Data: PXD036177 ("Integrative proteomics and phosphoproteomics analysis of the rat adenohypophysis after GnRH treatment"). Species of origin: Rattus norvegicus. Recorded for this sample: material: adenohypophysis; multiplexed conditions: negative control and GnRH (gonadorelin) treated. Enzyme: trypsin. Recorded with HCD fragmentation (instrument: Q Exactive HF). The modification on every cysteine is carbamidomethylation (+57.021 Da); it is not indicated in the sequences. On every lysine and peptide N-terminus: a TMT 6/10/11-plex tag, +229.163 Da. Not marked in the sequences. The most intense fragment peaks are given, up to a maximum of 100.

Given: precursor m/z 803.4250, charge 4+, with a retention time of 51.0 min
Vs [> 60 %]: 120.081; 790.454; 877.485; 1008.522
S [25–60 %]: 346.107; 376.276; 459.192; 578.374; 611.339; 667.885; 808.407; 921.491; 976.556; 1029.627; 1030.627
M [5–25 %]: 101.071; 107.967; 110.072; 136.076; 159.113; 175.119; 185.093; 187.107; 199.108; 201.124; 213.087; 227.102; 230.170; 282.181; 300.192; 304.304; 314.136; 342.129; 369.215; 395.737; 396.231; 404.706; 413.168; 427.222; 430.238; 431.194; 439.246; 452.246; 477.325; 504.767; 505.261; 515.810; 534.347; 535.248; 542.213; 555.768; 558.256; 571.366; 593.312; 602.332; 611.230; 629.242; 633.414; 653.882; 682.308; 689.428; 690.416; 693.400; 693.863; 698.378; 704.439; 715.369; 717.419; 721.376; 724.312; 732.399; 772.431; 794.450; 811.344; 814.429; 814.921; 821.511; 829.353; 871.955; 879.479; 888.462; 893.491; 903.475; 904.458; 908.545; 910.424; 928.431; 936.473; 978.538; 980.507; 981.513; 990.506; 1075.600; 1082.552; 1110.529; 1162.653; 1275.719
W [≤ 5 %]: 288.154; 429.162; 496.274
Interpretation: FTDQSLSPEDAESLSVLSVVSPDTTK (confidence 99%)
Modified residues: only the fixed ones | Backbone bonds with an ion: 13 of 25 | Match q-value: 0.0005
Fragment matches: 101.07: Imm-Q; 120.08: Imm-F; 159.11: internal-SV-CO; 185.09: internal-SP; 187.11: internal-SV; 199.11: internal-PE-CO; 201.12: internal-SL; 213.09: internal-PD; 227.10: internal-PE; 230.17: cleaved tag; 282.18: internal-LSV-H2O; 288.15: internal-SLS; 300.19: internal-LSV; 314.14: internal-SPE; 342.13: internal-PED; 376.28: y1; 413.17: internal-PEDA; 427.22: internal-LSPE; 429.16: internal-SPED; 430.24: y6-H2O++; 439.25: y6++; 477.33: y2; 542.21: internal-PEDAE; 578.37: y3; 593.31: b3; 629.24: internal-PEDAES; 693.40: y4; 721.38: b4; 790.45: y5; 808.41: b5; 877.49: y6; 893.49: a6; 903.48: b6-H2O; 904.46: b6-NH3; 921.49: b6; 976.56: y7; 990.51: b7-H2O; 1008.52: b7; 1162.65: y9